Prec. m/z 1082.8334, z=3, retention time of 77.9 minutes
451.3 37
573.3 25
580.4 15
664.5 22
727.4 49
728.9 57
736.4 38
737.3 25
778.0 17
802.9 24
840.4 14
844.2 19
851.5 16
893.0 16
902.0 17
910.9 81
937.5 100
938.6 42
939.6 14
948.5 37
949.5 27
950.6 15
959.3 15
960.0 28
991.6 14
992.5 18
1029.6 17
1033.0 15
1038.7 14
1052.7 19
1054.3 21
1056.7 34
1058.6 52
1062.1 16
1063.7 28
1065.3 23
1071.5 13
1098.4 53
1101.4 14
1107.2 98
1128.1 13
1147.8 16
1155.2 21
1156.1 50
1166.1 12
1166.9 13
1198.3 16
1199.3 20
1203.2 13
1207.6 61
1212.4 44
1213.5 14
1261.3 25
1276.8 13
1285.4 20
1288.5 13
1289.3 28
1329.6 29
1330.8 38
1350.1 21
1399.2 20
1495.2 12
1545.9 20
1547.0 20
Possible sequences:
  [TMTpro]-AQS[Phospho]YPDNHQEFTDYDNPIFEK[TMTpro] - firm, 99%
Mods: a TMTpro tag on the N-terminus, phosphorylation on S3 and a TMTpro tag on K21; Molecular formula: C130[13C]14H207N30[15N]4O49P; Bond coverage: 12 of 20; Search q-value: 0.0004; Organism: Mus musculus
Ion assignments:
y1: 451.3
b3-98: 573.3
y2: 580.4
b9-98^2: 664.5
y3: 727.4
b10-98^2: 728.9
b4-98: 736.4
b10^2: 778.0
y4: 840.4
b11^2: 851.5
b12-18^2: 893.0
b12^2: 902.0
y5: 937.5
y5 M+1: 938.6
b6-98: 948.5
b6-98 M+1: 949.5
b13^2: 959.3
b15^2: 1098.4
y15^2: 1101.4
b17-98^2 or b16^2: 1155.2
b19-98^2: 1285.4
y18^2: 1288.5
y8: 1329.6
y10: 1545.9
y10 M+1: 1547.0

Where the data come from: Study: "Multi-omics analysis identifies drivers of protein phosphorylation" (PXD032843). The sample material stems from Mus musculus. The sample: strain: Collaborative Cross strains (mixed in multiplex); material: kidney; treatment: fasted 6 hours; extract: Fe-NTA phosphopeptide enrichment; multiplexed samples: male and female mice of 58 Collaborative Cross strains plus pooled reference. Digested with trypsin. Fragmented by CID. Fragment masses are of low resolution, good to about 0.5 m/z.